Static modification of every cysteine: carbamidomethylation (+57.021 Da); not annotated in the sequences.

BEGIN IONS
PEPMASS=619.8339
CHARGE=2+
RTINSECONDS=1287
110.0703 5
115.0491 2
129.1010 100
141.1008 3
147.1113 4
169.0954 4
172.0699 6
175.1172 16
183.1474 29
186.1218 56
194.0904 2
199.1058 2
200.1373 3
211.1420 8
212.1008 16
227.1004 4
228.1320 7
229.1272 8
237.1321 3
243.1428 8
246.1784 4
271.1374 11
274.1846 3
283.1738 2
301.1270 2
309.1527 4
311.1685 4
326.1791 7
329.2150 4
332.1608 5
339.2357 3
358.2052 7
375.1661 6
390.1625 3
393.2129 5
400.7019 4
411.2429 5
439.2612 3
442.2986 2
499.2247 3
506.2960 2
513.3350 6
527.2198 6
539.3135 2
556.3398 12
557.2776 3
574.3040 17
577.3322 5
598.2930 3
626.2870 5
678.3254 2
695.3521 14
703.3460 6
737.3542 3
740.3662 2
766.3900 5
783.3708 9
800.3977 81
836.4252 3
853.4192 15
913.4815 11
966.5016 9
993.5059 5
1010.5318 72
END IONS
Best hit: [+43.0058]-GKPLPEYHVR [secure, 99%]
Calculated mass: 1237.6568 Da | Error: -2.8 ppm | Share of listed intensity explained: 51% | Bond coverage: 8 of 9 | From protein: DNA-dependent protein kinase catalytic subunit (PRKDC, P78527) | Residues: 3709-3718 | Taxon: Homo sapiens | Measured neutral mass: 1237.653 Da
Fragment assignments: 800.3977 y6 | 1010.5318 y8 | 183.1474 int PL-CO | 574.3040 y4 | 212.1008 b2-NH3 | 175.1172 y1 | 913.4815 y7 | 783.3708 y6-NH3 | 211.1420 int PL | 229.1272 b2 | 326.1791 b3 | 703.3460 y5 | 527.2198 int PEYH | 993.5059 y8-NH3 | 626.2870 int PEYHV | 110.0703 Imm-H | 411.2429 y3 | 400.7019 y6^2 | 227.1004 int PE | 309.1527 b3-NH3 | 737.3542 int PLPEYH | 439.2612 b4 | 557.2776 y4-NH3 | 274.1846 y2 | 339.2357 int KPL | 390.1625 int PEY | 237.1321 int HV | 199.1058 int PE-CO | 301.1270 int YH

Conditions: Biological source: Homo sapiens. The sample: clinical group: histologically normal; time: adult; material: CD4+ T cells; extract: basic reversed-phase peptide fractionation; method: basic reversed-phase fractionation, LTQ Orbitrap Velos; fraction: 16. Digestion protease: trypsin. Ions fragmented via HCD.